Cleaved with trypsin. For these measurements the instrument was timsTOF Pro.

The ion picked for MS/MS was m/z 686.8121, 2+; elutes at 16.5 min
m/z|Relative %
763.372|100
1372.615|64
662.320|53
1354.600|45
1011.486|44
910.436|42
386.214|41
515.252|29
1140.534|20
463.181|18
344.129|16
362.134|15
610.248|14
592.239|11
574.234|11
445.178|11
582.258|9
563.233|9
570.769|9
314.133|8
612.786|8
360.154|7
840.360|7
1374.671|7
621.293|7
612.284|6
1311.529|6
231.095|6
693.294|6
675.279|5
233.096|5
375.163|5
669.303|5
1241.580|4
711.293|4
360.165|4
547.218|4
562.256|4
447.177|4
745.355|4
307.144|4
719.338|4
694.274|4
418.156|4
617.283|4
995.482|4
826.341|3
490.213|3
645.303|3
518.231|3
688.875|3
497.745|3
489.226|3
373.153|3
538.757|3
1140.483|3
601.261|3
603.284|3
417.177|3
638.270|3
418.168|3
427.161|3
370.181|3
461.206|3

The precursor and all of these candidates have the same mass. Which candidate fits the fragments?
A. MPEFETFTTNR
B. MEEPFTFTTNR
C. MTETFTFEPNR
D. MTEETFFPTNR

Option C, MTETFTFEPNR. For the b and y ions, the match counts are 2 for A, 2 for B, 15 for C and 8 for D.

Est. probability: 0.99
What each peak is: [(231.10, "internal TE"), (233.10, "b(2)"), (344.13, "b(3)-H2O"), (362.13, "b(3)"), (386.21, "y(3)"), (445.18, "b(4)-H2O"), (463.18, "b(4)"), (515.25, "y(4)"), (562.26, "y(9)-NH3 2+"), (570.77, "y(9) 2+"), (582.26, "a(5)"), (592.24, "b(5)-H2O"), (610.25, "b(5)"), (612.28, "y(10)-H2O 2+"), (612.79, "y(10)-NH3 2+"), (621.29, "y(10) 2+"), (645.30, "y(5)-NH3"), (662.32, "y(5)"), (693.29, "b(6)-H2O"), (711.29, "b(6)"), (745.36, "y(6)-H2O"), (763.37, "y(6)"), (840.36, "b(7)-H2O"), (910.44, "y(7)"), (1011.49, "y(8)"), (1140.53, "y(9)"), (1241.58, "y(10)"), (1372.62, "prec")]